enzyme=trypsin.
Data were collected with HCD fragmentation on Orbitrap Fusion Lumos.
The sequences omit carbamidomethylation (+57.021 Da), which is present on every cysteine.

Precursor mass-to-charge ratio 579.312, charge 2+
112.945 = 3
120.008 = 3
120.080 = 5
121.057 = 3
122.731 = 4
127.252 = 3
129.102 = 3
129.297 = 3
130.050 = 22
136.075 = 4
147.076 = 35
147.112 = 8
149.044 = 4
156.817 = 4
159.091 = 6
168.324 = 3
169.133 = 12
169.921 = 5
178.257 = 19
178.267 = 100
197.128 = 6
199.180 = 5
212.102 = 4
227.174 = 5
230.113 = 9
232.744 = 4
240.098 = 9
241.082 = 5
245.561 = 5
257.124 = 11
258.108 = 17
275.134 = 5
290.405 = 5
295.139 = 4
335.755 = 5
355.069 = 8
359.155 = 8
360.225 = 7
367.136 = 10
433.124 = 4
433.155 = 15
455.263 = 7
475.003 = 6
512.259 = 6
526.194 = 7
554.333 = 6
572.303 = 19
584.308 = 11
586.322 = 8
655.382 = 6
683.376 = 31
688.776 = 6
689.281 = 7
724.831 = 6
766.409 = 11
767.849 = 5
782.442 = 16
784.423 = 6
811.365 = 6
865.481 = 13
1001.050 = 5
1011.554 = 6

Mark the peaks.
147.076 (y1 +Q) | 275.134 (y2 +Q) | 197.128 (b2 +VP) | 554.333 (b5 +PFL) | 683.376 (b6 +E) | 782.442 (b7 +V) | 1011.554 (b9 +TQ) | 130.050 (y1-NH3) | 257.124 (y2-H2O) | 258.108 (y2-NH3) | 359.155 (y3-NH3) | 865.481 (b8-H2O) | 169.133 (a2) | 655.382 (a6) | 455.263 (internal PPFL) | 584.308 (internal PPFLE) | 586.322 (internal PFLEV) | 120.080 (immonium F)

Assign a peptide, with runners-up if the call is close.
VPPFLEVTQQ [very high]

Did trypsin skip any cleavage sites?
Missed cleavages: none.

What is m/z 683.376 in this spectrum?
The m/z 683.376 peak is b6, meaning the first 6 residues (VPPFLE), charge 1+.